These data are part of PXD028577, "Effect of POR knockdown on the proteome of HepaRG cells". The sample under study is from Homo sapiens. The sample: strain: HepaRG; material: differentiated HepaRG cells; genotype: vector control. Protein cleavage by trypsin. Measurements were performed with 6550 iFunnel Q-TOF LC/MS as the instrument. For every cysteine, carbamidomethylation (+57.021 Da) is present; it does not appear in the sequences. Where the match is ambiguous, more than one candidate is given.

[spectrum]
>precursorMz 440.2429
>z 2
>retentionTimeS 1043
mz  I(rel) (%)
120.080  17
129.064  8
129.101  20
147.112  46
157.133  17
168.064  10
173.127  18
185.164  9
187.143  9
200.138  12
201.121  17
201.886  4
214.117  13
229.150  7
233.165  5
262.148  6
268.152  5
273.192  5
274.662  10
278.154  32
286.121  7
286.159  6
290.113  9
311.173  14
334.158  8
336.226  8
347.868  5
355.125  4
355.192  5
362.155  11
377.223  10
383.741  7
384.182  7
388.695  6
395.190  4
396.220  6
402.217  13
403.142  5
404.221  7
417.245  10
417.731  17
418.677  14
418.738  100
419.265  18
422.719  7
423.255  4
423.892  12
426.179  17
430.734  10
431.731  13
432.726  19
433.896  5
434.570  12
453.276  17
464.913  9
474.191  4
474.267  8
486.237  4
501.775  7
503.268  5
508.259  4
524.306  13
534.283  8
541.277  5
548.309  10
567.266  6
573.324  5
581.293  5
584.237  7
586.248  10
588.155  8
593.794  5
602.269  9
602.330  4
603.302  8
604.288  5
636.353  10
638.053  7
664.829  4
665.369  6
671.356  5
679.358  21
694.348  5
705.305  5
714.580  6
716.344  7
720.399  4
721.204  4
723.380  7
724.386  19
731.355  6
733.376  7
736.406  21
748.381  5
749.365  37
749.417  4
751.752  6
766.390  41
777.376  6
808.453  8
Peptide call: ISICKMK, 0.80
Annotation:
m/z 129.101: y1-H2O
m/z 147.112: y1
m/z 173.127: a2
m/z 201.121: b2
m/z 278.154: y2
m/z 402.217: internal ICK
m/z 431.731: precursor-NH3(2+)
m/z 602.330: b5
m/z 679.358: y5
m/z 716.344: b6-NH3
m/z 733.376: b6
m/z 748.381: y6-H2O
m/z 749.365: y6-NH3
m/z 766.390: y6